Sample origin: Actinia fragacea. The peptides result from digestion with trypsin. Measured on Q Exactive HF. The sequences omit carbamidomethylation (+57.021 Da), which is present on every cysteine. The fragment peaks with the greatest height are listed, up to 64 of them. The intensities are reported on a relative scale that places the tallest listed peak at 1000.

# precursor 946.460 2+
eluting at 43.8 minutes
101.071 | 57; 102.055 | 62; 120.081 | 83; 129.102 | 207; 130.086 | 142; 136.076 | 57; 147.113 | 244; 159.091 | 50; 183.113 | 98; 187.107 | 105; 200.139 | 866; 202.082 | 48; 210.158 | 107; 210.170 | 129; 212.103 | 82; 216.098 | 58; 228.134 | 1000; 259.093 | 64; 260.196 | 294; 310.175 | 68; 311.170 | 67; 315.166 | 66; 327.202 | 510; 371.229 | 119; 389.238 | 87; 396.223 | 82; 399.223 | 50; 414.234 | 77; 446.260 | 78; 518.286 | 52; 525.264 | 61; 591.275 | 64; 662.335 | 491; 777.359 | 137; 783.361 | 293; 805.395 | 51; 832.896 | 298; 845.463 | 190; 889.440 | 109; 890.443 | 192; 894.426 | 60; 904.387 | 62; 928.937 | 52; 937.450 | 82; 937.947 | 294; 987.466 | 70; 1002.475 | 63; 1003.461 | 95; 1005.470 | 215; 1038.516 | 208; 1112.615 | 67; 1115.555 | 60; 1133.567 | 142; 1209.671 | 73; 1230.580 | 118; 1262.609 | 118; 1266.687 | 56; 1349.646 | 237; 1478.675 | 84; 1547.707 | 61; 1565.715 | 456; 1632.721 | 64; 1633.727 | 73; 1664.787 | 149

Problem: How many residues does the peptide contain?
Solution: It has 17 residues.

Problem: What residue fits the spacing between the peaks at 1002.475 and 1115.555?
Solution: A residue mass of 113.084, that of leucine or isoleucine (L/I), matches the observed gap of 113.080.

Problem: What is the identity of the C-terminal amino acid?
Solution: That is lysine (K).

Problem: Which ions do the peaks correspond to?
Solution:
y1 147.113
y2 260.196
y3 389.238
y4 518.286
y6 662.335
y7 777.359
y8 890.443
y9 1005.470
y10 1133.567
y11 1262.609
y12 1349.646
y13 1478.675
y14 1565.715
y14(2+) 783.361
y15 1664.787
y15(2+) 832.896
y16(2+) 889.440
b2 228.134
b3 327.202
b4 414.234
b9 1002.475
b10 1115.555
b11 1230.580
b15 1632.721
y1-H2O 129.102
y1-NH3 130.086
y3-H2O 371.229
y9-H2O 987.466
y14-H2O 1547.707
b3-NH3 310.175
b4-H2O 396.223
b5-H2O 525.264
a2 200.139
prec-H2O(2+) 937.450
prec-NH3(2+) 937.947
int. VS 187.107
int. EE 259.093
imm E 102.055
b15 13C 1633.727

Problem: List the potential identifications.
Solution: NLVSESEKDLDGSEELK (prob. 99%)

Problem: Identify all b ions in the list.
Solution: b2, b3, b4, b9, b10, b11 and b15.

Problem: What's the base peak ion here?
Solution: The signal at m/z 228.134 corresponds to b2, namely the first 2 residues (NL), charge 1+.

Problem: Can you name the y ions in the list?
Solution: y1, y2, y3, y4, y6, y7, y8, y9, y10, y11, y12, y13, y14, y15 and y16.

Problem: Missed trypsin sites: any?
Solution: Yes, 1; the enzyme did not cut after K8.